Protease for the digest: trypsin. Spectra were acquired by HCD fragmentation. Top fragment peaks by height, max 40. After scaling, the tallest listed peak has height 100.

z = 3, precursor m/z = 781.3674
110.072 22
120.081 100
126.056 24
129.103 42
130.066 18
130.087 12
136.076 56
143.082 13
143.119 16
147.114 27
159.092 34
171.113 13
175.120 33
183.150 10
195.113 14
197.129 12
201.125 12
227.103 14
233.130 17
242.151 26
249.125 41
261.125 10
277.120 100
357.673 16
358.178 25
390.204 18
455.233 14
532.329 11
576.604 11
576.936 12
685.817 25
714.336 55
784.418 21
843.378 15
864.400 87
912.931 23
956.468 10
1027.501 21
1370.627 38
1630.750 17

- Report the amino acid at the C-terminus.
  Arginine [R].

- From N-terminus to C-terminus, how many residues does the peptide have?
  Number of residues: 20.

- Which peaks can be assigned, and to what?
  175.120  y1
714.336  y6
357.673  y6^2+
843.378  y7
956.468  y8
1027.501  y9
1370.627  y12
685.817  y12^2+
1630.750  y14
864.400  y15^2+
912.931  y16^2+
277.120  b2
390.204  b3
249.125  a2
195.113  internal-PP
227.103  internal-EP
233.130  internal-PY-CO
242.151  internal-LQ
261.125  internal-PY
358.178  internal-PPY
455.233  internal-PPPY
110.072  H immonium
120.081  F immonium
136.076  Y immonium

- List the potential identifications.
  FELQPPPYPMDALEPHMSSR 99%

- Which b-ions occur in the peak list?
  b2 and b3.

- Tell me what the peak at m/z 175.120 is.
  The ion at m/z 175.120 is y1, corresponding to the last residue (R), charge 1+.

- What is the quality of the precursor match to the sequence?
  Expected m/z 781.3697; deviation -2.9 ppm.

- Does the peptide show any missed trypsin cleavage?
  Missed cleavages: none.